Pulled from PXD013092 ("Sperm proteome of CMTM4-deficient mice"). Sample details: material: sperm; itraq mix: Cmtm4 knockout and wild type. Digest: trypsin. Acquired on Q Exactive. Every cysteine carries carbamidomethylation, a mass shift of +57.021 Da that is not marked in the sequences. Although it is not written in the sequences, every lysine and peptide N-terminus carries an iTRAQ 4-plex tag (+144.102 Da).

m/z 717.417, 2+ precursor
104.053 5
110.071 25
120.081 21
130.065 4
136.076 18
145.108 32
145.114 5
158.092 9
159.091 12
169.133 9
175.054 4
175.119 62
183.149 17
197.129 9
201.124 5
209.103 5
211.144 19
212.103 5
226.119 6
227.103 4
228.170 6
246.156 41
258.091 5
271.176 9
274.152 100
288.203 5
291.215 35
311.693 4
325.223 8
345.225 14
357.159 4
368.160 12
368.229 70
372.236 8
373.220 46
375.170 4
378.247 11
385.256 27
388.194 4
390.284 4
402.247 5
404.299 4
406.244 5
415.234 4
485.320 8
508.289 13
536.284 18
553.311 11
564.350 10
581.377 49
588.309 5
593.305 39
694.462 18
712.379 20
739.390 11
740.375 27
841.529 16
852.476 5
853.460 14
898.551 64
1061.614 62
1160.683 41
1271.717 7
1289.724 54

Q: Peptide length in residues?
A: It contains 11 residues.

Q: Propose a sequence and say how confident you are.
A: EVYGFLPVPLR
Probability correct: 99%

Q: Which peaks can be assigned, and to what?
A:
- immonium F, 120.081
- immonium Y, 136.076
- whole tag, 145.108
- y1-NH3, 158.092
- internal-PV-CO, 169.133
- y1, 175.119
- internal-LP-CO, 183.149
- internal-PV, 197.129
- internal-LP, 211.144
- a1, 246.156
- y2-NH3, 271.176
- b1, 274.152
- y2, 288.203
- a2, 345.225
- internal-YGF, 368.160
- y3-NH3, 368.229
- b2, 373.220
- y3, 385.256
- internal-GFLP, 415.234
- a3, 508.289
- b3, 536.284
- y5-NH3, 564.350
- y5, 581.377
- b4, 593.305
- y6, 694.462
- a5, 712.379
- b5, 740.375
- y7, 841.529
- b6, 853.460
- y8, 898.551
- y9, 1061.614
- y10, 1160.683